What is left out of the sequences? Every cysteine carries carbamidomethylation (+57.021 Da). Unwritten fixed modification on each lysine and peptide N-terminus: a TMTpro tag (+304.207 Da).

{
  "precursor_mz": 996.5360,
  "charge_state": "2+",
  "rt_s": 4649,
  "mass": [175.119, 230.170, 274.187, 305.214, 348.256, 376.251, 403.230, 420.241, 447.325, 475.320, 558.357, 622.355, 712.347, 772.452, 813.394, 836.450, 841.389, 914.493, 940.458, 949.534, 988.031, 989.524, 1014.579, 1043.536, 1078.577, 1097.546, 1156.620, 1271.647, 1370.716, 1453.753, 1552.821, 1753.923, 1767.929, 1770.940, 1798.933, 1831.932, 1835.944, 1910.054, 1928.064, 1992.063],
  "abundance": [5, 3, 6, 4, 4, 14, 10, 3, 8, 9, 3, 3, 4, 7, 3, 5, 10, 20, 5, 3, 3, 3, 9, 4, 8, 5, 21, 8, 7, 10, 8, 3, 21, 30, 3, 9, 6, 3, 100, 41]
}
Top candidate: AVM[Oxidation]VDLEPTVVDEVR (99%)
PTMs: oxidation on M3
Calculated mass: 1991.0570 Da
Mass error: +0.2 ppm
Intensity explained: 51%
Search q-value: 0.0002
Order taken from the database: P8-D12
Ion assignments: 175.12 -> y1, 274.19 -> y2, 305.21 -> whole tag, 348.26 -> a1, 376.25 -> b1, 403.23 -> y3, 447.33 -> a2, 475.32 -> b2, 558.36 -> b3-CH4SO, 622.36 -> b3, 772.45 -> b5-CH4SO, 836.45 -> b5, 914.49 -> y8, 949.53 -> b6, 988.03 -> precursor-NH3 2+, 1014.58 -> b7-CH4SO, 1043.54 -> y9, 1078.58 -> b7, 1156.62 -> y10, 1271.65 -> y11, 1370.72 -> y12, 1453.75 -> y13-CH4SO, 1552.82 -> y14-CH4SO, 1992.06 -> precursor

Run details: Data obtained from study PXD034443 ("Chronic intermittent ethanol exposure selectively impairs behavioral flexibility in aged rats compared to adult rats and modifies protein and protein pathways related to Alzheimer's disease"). Sample species: Rattus norvegicus. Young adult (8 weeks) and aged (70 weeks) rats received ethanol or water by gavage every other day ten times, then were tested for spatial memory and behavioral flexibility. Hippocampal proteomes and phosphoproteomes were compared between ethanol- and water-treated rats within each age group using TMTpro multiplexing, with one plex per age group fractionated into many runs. Conditions of this sample: material: hippocampus; time: aged (70 weeks old at start); tmt mix: ethanol gavage and water gavage rats; fraction: 17. Digestion was done with trypsin. The data come from Q Exactive HF.